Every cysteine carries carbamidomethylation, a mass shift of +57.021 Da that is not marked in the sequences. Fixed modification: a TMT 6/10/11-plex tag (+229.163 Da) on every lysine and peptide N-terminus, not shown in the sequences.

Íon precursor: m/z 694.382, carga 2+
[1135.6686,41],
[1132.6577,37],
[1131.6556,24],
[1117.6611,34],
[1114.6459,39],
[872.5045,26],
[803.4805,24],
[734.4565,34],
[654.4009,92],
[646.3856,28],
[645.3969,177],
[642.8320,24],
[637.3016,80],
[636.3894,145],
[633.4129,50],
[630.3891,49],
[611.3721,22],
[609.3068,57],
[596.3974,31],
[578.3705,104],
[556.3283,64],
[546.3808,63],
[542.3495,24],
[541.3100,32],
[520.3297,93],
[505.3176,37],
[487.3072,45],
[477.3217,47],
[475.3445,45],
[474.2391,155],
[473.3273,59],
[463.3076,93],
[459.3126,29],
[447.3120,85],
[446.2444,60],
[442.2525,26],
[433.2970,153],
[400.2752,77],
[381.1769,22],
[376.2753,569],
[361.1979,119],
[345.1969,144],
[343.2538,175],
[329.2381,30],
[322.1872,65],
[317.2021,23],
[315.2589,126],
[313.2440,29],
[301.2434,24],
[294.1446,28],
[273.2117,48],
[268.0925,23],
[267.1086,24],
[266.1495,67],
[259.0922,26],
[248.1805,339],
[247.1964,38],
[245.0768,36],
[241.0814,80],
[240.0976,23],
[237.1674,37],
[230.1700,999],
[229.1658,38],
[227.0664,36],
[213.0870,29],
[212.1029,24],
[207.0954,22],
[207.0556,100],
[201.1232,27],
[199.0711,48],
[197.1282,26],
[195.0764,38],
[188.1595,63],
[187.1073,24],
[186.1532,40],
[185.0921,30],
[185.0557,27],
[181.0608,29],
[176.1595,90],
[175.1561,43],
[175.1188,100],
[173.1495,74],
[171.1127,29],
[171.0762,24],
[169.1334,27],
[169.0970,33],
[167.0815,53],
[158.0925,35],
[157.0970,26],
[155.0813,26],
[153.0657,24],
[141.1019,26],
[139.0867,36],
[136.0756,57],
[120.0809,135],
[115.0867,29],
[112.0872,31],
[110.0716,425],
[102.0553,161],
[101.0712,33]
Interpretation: LGSS[Phospho]TLGSK [95%]
Formula: C51[13C]8H105N12[15N]2O21P
Explained intensity: 34%
Bonds covered: 8 of 8
Organism: Homo sapiens
Order not shown by the fragments: none
Peak assignments:
- whole tag, 230.1700
- a1, 315.2589
- b1, 343.2538
- y1, 376.2753
- b2, 400.2752
- a3, 459.3126
- y2, 463.3076
- b3, 487.3072
- y3, 520.3297
- b4-H3PO4, 556.3283
- y4, 633.4129
- parent-H3PO4++, 645.3969
- y5, 734.4565
- y6-H3PO4, 803.4805

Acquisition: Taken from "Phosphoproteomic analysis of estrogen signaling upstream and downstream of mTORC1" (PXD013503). Species of origin: Homo sapiens. Sample details: strain: MCF-7; material: cells; mixed conditions: estrogen; estrogen plus rapamycin. These spectra were measured on Q Exactive.